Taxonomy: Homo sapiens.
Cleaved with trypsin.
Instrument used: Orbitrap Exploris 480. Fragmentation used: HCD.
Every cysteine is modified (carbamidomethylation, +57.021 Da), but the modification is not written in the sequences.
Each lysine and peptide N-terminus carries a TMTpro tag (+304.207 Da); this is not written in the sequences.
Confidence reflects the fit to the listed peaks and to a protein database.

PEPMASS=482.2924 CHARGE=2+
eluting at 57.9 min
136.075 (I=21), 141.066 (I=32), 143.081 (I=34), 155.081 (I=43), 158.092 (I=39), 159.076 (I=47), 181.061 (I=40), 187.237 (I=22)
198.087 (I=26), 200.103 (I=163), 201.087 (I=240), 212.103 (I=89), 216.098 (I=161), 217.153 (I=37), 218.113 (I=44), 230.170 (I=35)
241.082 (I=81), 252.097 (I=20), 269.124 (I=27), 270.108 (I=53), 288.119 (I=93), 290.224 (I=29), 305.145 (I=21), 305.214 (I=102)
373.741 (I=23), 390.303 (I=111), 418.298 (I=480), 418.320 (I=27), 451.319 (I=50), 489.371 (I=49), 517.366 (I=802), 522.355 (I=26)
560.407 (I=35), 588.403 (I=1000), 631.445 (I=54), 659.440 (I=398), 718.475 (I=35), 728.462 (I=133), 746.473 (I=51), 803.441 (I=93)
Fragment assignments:
y2	218.113
y3	305.145
b1	418.298
b2	517.366
b3	588.403
b4	659.440
b5	746.473
y2-H2O	200.103
y2-NH3	201.087
y3-NH3	288.119
b5-H2O	728.462
a1	390.303
a2	489.371
a3	560.407
a4	631.445
a5	718.475
internal AS-H2O	141.066
internal AA	143.081
internal AS	159.076
internal SQ-H2O	198.087
internal SQ	216.098
intact tag	305.214
Shortlist:
1) LVAASQA - 0.95
Modifications: only the fixed ones; Chemical formula: C36[13C]7H75N9[15N]2O13; Calculated mass: 962.5721 Da; Error: -2.0 ppm; Share of listed intensity explained: 84%; Cleavages seen: 5 of 6; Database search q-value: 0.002; From protein: Albumin (ALB, P02768); Location: 599-605; Protein's organism: Homo sapiens; Measured neutral mass: 962.570 Da; Termini: one end was not made by the enzyme; Residues the ladder does not order: Q6-A7